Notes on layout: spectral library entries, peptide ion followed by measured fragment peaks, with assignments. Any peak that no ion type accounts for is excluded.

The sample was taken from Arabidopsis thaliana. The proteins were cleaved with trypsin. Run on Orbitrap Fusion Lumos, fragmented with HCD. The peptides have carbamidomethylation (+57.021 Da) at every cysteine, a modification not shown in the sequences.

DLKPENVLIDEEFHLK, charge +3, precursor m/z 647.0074
917.435 (I=100.0) [y7]
796.418 (I=79.2) [b7]
1030.518 (I=74.6) [y8]
697.351 (I=64.4) [b6]
129.102 (I=54.7) [y1-H2O]
201.122 (I=37.9) [a2]
120.080 (I=34.5) [immonium F]
397.254 (I=29.0) [y3]
440.214 (I=28.1) [PENV internal]
909.500 (I=26.4) [b8]
802.406 (I=24.4) [y6]
1143.605 (I=23.5) [y9]
110.071 (I=21.6) [immonium H]
229.118 (I=19.2) [b2]
544.322 (I=18.2) [y4]
341.145 (I=17.6) [PEN internal]
673.364 (I=16.2) [y5]
778.406 (I=13.8) [b7-H2O]
147.112 (I=11.4) [y1]
583.301 (I=11.1) [b5]
398.713 (I=11.0) [b7 2+]
784.397 (I=10.3) [y6-H2O]
553.295 (I=9.2) [PENVL internal]
Conf.: 0.99